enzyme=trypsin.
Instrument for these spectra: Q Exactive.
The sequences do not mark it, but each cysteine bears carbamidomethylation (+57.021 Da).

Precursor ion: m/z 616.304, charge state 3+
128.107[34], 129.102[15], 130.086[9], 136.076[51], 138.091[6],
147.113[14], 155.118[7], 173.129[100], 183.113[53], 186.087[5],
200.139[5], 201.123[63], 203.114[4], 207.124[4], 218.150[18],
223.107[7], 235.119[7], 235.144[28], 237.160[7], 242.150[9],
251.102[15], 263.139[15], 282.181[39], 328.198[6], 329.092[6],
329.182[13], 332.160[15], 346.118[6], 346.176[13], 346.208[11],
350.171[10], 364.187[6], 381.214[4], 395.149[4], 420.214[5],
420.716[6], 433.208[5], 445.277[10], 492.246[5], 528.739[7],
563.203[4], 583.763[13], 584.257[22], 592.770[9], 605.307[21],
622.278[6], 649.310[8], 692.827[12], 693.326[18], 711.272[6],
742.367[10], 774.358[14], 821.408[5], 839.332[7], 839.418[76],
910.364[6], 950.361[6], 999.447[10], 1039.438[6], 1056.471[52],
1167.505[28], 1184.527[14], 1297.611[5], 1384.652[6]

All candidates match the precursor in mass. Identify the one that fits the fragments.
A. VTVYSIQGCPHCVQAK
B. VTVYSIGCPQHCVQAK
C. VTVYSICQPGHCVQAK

A - VTVYSIQGCPHCVQAK. b and y ions that find a matching peak: 19 for A, 14 for B and 14 for C.

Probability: 99%
Labelled peaks: y1-H2O = 129.102 | y1-NH3 = 130.086 | immonium Y = 136.076 | y1 = 147.113 | a2 = 173.129 | b2-H2O = 183.113 | int(QG) = 186.087 | y2-H2O = 200.139 | b2 = 201.123 | int(PH-CO) = 207.124 | y2 = 218.150 | int(YS-CO) = 223.107 | int(PH) = 235.119 | int(VY-CO) = 235.144 | int(IQ) = 242.150 | int(YS) = 251.102 | int(VY) = 263.139 | b3-H2O = 282.181 | y3-H2O = 328.198 | y3-NH3 = 329.182 | int(VYS-H2O) = 332.160 | int(QGC) = 346.118 | int(TVY-H2O) = 346.176 | y3 = 346.208 | int(VYS) = 350.171 | int(TVY) = 364.187 | int(CPH) = 395.149 | y7++ = 420.214 | y7++ iso1 = 420.716 | y4 = 445.277 | int(YSIQ) = 492.246 | y9++ = 528.739 | y10-NH3++ = 584.257 | y10++ = 592.770 | y5 = 605.307 | int(PHCVQ) = 622.278 | y11++ = 649.310 | y12++ = 692.827 | y12++ iso1 = 693.326 | y6 = 742.367 | y13++ = 774.358 | y7 = 839.418 | y8 = 999.447 | y9-NH3 = 1039.438 | y9 = 1056.471 | y10-NH3 = 1167.505 | y10 = 1184.527 | y11 = 1297.611 | y12 = 1384.652